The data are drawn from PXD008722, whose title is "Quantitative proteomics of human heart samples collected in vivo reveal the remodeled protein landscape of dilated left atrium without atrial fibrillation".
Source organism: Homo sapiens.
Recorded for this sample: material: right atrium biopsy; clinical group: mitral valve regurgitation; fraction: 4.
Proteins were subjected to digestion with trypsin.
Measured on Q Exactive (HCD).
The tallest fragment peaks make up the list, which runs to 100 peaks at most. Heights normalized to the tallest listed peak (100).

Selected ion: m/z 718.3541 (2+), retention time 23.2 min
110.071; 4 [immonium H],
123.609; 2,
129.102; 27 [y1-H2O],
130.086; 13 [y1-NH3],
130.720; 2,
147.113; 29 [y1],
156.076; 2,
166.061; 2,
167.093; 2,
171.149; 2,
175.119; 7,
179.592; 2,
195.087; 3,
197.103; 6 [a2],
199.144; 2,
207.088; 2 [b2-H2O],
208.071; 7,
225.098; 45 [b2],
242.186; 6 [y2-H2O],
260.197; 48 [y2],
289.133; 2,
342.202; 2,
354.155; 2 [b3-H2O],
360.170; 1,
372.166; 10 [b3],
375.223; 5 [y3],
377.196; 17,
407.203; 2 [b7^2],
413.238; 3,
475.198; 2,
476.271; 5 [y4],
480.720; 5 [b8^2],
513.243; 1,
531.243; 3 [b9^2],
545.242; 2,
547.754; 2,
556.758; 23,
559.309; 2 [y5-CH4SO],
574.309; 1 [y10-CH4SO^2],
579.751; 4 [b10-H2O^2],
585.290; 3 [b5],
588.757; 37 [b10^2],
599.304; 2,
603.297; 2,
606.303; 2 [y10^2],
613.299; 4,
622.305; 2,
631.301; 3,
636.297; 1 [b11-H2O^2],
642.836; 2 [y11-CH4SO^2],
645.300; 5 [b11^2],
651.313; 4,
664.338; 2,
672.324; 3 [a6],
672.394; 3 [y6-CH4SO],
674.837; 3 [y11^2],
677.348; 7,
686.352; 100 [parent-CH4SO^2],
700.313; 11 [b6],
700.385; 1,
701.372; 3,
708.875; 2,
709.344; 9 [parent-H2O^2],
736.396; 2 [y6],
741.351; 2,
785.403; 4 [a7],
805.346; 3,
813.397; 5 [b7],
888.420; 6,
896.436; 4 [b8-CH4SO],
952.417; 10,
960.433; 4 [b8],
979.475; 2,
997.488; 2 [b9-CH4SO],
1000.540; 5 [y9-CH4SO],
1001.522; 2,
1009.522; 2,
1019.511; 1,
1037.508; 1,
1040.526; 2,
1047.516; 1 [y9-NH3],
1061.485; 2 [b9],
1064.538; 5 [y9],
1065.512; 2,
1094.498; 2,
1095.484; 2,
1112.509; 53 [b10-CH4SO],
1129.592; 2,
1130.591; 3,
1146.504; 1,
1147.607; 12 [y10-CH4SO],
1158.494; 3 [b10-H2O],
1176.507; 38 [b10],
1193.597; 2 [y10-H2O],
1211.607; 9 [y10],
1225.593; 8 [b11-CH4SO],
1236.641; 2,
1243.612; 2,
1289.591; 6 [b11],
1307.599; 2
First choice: SHFGRDLM(ox)TDLK, confident
Modified residues: oxidation on M8
Elemental formula: C61H98N18O20S
Precursor mass error: +0.8 ppm
Explained intensity: 77%
Cleavages seen: 10 of 11
Source protein: Annexin A6 (ANXA6, P08133)
Position in protein: 407-418
Measured neutral mass: 1434.694 Da